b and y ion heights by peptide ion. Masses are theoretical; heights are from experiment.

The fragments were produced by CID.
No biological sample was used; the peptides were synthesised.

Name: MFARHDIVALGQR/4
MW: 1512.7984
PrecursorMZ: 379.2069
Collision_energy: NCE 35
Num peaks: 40
152.092 1 y2^2
175.119 2 y1
180.603 4 y3^2
215.109 1 b5^3
237.145 8 y4^2
253.452 2 b6^3
272.664 1 y5^2
279.116 7 b2
291.146 1 b7^3
303.178 5 y2
322.160 3 b5^2
322.198 3 y6^2
324.169 2 b8^3
347.848 7 b9^3
350.153 2 b3
360.199 38 y3
378.740 1 y7^2
385.543 3 b10^3
404.550 6 b11^3
412.570 1 y11^3
436.216 3 b7^2
436.253 3 y8^2
447.236 1 b12^3
461.593 3 y12^3
473.283 4 y4
485.750 10 b8^2
504.783 1 y9^2
506.254 2 b4
521.269 100 b9^2
544.320 1 y5
577.811 10 b10^2
606.321 1 b11^2
618.352 1 y11^2
643.313 1 b5
643.389 1 y6
670.351 1 b12^2
758.340 1 b6
871.424 1 b7
871.500 1 y8
1041.530 1 b9

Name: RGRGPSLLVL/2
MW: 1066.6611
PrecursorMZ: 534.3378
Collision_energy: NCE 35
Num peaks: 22
214.130 2 b2
231.170 9 y2
262.656 1 b5^2
306.172 7 b6^2
344.254 1 y3
362.714 16 b7^2
370.231 9 b3
419.256 89 b8^2
427.252 4 b4
456.287 2 y9^2
457.338 1 y4
468.791 100 b9^2
524.305 1 b5
544.370 1 y5
611.337 1 b6
641.423 5 y6
698.445 3 y7
724.421 2 b7
837.505 8 b8
854.546 2 y8
911.567 13 y9
936.574 2 b9

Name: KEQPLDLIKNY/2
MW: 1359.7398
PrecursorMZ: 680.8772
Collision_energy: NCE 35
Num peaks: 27
258.145 4 b2
296.124 18 y2
356.187 1 b6^2
383.211 1 y6^2
386.203 13 b3
412.729 1 b7^2
424.219 34 y3
469.271 4 b8^2
483.256 1 b4
488.279 2 y8^2
533.319 6 b9^2
537.303 12 y4
552.308 10 y9^2
590.340 65 b10^2
596.340 12 b5
616.830 2 y10^2
650.387 36 y5
711.367 51 b6
765.414 10 y6
824.451 21 b7
878.498 1 y7
937.535 100 b8
975.551 42 y8
1065.630 67 b9
1103.609 4 y9
1179.673 1 b10
1232.652 15 y10

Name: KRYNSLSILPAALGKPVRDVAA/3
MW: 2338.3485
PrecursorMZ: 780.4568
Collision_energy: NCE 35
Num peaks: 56
260.160 1 y3
266.148 1 y5^2
285.203 1 b2
325.174 3 b5^2
364.208 1 y7^2
375.187 1 y4
381.716 1 b6^2
425.233 2 b7^2
428.256 2 y8^2
448.267 1 b3
456.767 3 y9^2
481.775 10 b8^2
513.309 3 y10^2
531.289 3 y5
538.317 18 b9^2
548.827 5 y11^2
562.310 3 b4
584.346 3 y12^2
586.843 2 b10^2
622.362 6 b11^2
630.357 4 y6
632.872 39 y13^2
649.342 12 b5
657.880 15 b12^2
689.414 4 y14^2
714.422 24 b13^2
727.410 100 y7
742.933 7 b14^2
762.426 16 b6
789.472 1 y16^2
806.980 18 b15^2
849.458 4 b7
855.505 11 y8
855.507 11 b16^2
889.530 1 y18^2
905.041 1 b17^2
912.526 51 y9
946.552 3 y19^2
962.542 13 b8
983.091 1 b18^2
1025.610 15 y10
1040.605 3 b19^2
1075.626 44 b9
1090.139 2 b20^2
1096.647 8 y11
1125.658 1 b21^2
1167.684 4 y12
1172.679 1 b10
1243.716 3 b11
1264.737 26 y13
1314.753 5 b12
1377.821 1 y14
1427.837 4 b13
1484.858 2 b14
1490.905 1 y15
1612.953 1 b15

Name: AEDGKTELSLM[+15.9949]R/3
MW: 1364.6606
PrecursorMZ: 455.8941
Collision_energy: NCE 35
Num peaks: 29
175.119 1 y1
201.087 12 b2
218.123 1 y3^2
251.119 1 b5^2
261.639 2 y4^2
316.114 1 b3
318.181 2 y5^2
322.154 2 y2
366.164 1 b7^2
373.135 1 b4
382.702 1 y6^2
422.706 4 b8^2
433.226 1 y7^2
435.238 7 y3
466.222 1 b9^2
497.273 1 y8^2
501.230 1 b5
522.270 9 y4
525.784 4 y9^2
583.298 100 y10^2
596.282 1 b11^2
602.278 1 b6
635.354 1 y5
647.819 5 y11^2
731.321 2 b7
764.397 1 y6
844.405 1 b8
865.445 1 y7
931.437 1 b9

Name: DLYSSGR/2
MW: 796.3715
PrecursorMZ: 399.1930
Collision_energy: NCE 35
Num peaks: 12
175.119 44 y1
229.118 50 b2
232.140 2 y2
285.138 7 y5^2
319.172 7 y3
392.182 10 b3
406.204 38 y4
479.214 6 b4
566.246 1 b5
569.268 100 y5
623.267 17 b6
682.352 3 y6

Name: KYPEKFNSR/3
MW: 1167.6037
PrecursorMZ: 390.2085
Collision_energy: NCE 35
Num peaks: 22
175.119 2 y1
195.113 1 b3^2
259.634 1 b4^2
262.135 9 y4^2
262.151 9 y2
292.166 5 b2
323.682 1 b5^2
326.182 4 y5^2
376.194 10 y3
389.218 1 b3
390.704 1 y6^2
397.216 1 b6^2
439.230 100 y7^2
454.237 1 b7^2
497.753 1 b8^2
518.261 3 b4
520.762 75 y8^2
523.262 11 y4
646.356 2 b5
651.357 4 y5
780.400 1 y6
877.453 1 y7

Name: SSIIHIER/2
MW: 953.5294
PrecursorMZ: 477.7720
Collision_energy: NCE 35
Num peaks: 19
175.071 10 b2
175.119 10 y1
269.653 1 b5^2
277.656 18 y4^2
288.155 24 b3
304.162 13 y2
334.198 24 y5^2
390.716 41 b7^2
390.740 41 y6^2
401.239 10 b4
417.246 32 y3
434.256 12 y7^2
538.298 14 b5
554.305 100 y4
651.382 8 b6
667.389 63 y5
780.425 19 b7
780.473 19 y6
867.505 1 y7

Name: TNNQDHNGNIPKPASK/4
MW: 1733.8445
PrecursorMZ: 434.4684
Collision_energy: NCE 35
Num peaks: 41
147.113 1 y1
153.095 1 y3^2
201.621 2 y4^2
209.799 1 y6^3
216.098 7 b2
234.145 1 y2
305.182 1 y3
314.195 4 y6^2
330.141 1 b3
342.529 2 y10^3
355.646 2 b6^2
388.216 7 y11^3
402.235 4 y4
412.668 5 b7^2
426.558 8 y12^3
427.758 16 y8^2
441.178 1 b8^2
445.213 1 b12^3
456.269 1 y9^2
469.244 3 y13^3
477.564 1 b13^3
498.200 2 b9^2
507.259 100 y14^3
513.291 4 y10^2
530.254 6 b15^3
530.330 6 y5
545.273 49 y15^3
554.742 3 b10^2
573.226 2 b5
581.820 2 y11^2
603.268 2 b11^2
627.382 4 y6
639.333 2 y12^2
667.316 1 b12^2
703.363 1 y13^2
715.842 1 b13^2
740.466 1 y7
751.361 1 b14^2
824.328 1 b7
995.393 1 b9
1108.477 1 b10